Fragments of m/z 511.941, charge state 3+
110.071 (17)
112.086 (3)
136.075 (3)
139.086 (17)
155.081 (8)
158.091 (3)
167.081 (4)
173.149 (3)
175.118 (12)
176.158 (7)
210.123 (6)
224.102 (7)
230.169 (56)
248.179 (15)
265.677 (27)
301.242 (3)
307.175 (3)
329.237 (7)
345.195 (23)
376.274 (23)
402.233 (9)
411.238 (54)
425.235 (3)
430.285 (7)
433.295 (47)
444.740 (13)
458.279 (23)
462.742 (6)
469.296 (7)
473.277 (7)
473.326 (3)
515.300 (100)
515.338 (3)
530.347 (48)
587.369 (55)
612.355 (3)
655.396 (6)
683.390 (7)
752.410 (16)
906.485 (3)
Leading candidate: (+229.16)-DLGPAS(+79.97)PGPGK(+229.16)
Conf.: secure
Modified residues: a TMT 6/10/11-plex tag on the N-terminus, phosphorylation on S6 and a TMT 6/10/11-plex tag on K11; Share of listed intensity explained: 68%; From protein: Uncharacterized protein (CHLRE_16g658900v5, A0A2K3CTE7); Species: Chlamydomonas reinhardtii; Neutral mass: 1532.801 Da; Stretches of unproven order: S6-P7
Ion assignments: b3 (515.30), tag ion (230.17), y4 (587.37), y3 (530.35), y2 (433.30), y3^2 (265.68), y1 (376.27), b2 (458.28), b1 (345.20), b6-H3PO4 (752.41), int GP (155.08), b5 (683.39), a2 (430.29), a5 (655.40), b4 (612.36), b8-H3PO4 (906.49)

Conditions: The biological material was derived from Chlamydomonas reinhardtii. Sample details: method: TMT 6-plex, Q Exactive Plus. Protease used: trypsin. Fragmentation method: HCD.